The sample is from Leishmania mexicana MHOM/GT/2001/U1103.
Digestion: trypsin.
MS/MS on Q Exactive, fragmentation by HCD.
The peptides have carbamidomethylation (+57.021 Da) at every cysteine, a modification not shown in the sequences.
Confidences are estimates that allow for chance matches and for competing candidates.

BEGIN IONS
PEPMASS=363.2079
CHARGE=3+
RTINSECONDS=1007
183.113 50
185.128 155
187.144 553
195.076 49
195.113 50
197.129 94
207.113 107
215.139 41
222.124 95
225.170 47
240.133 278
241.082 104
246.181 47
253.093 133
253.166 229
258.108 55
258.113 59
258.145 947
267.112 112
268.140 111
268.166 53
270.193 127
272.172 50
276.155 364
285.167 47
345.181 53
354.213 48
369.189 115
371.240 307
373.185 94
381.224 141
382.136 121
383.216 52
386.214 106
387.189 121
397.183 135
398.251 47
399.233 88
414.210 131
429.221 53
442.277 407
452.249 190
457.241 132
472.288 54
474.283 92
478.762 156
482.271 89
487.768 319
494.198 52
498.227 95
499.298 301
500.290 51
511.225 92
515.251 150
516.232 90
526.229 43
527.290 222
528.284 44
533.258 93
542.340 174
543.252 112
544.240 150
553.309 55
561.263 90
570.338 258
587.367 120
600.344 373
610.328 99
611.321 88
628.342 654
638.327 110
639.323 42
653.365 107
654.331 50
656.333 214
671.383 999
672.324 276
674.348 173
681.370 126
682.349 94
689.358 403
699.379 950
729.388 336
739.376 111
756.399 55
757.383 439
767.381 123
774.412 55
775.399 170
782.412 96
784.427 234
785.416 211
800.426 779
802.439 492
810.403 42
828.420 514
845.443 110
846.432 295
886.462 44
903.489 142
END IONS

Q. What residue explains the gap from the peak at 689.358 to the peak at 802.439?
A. The interval measures 113.081 and matches leucine or isoleucine (L/I), residue mass 113.084.

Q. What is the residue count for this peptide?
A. 9 residues in total.

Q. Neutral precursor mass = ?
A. 1086.602 Da, obtained as 3 × (m/z − 1.00728).

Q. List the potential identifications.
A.
#1 IATIRQEEK, probability 99%

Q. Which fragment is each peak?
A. 185.128 [b_2] | 258.145 [y_2-18] | 268.166 [b_3-18] | 276.155 [y_2] | 345.181 [y_5(2+)] | 371.240 [int. TIR] | 387.189 [y_3-18] | 398.251 [int. IRQ] | 414.210 [int. RQE] | 442.277 [int. ATIR] | 452.249 [y_7(2+)] | 478.762 [y_8-18(2+)] | 487.768 [y_8(2+)] | 499.298 [int. TIRQ] | 515.251 [y_4-18] | 516.232 [y_4-17] | 527.290 [int. IRQE] | 533.258 [y_4] | 543.252 [int. RQEE] | 672.324 [y_5-17] | 689.358 [y_5] | 784.427 [y_6-18] | 785.416 [y_6-17] | 802.439 [y_6] | 886.462 [y_7-17] | 903.489 [y_7]

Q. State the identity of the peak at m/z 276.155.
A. Peak at m/z 276.155, assigned y_2: the last 2 residues (EK), charge 1+.

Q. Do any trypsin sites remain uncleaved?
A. It contains 1, located after R5.

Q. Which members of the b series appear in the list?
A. b2.

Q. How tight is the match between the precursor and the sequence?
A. Against the calculated m/z of 363.2084, the error is -1.3 ppm.